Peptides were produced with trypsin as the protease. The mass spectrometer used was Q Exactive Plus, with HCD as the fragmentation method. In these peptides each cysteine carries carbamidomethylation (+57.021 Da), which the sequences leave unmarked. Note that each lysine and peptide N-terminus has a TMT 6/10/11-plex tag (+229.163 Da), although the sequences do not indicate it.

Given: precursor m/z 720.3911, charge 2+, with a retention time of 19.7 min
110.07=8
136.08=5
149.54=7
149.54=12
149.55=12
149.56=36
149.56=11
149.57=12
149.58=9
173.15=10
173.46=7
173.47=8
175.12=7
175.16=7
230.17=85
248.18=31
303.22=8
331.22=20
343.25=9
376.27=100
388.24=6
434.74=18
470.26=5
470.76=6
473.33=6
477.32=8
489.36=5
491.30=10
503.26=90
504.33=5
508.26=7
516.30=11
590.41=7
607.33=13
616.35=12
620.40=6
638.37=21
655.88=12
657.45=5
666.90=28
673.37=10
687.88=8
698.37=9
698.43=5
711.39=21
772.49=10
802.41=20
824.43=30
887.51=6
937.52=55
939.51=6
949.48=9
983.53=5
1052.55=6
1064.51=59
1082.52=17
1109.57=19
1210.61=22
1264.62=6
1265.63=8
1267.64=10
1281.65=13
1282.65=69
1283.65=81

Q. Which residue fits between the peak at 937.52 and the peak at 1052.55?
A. Difference 115.03, in line with aspartate (D) (residue mass 115.03).

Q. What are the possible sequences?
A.
  TGDIGEFDK (confidence 99%)

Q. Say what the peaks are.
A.
m/z 376.27: y1
m/z 491.30: y2
m/z 638.37: y3
m/z 824.43: y5
m/z 937.52: y6
m/z 1052.55: y7
m/z 1109.57: y8
m/z 331.22: b1
m/z 388.24: b2
m/z 503.26: b3
m/z 616.35: b4
m/z 673.37: b5
m/z 802.41: b6
m/z 949.48: b7
m/z 1064.51: b8
m/z 303.22: a1
m/z 711.39: parent-H2O++
m/z 230.17: intact tag

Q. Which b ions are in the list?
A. b1, b2, b3, b4, b5, b6, b7 and b8.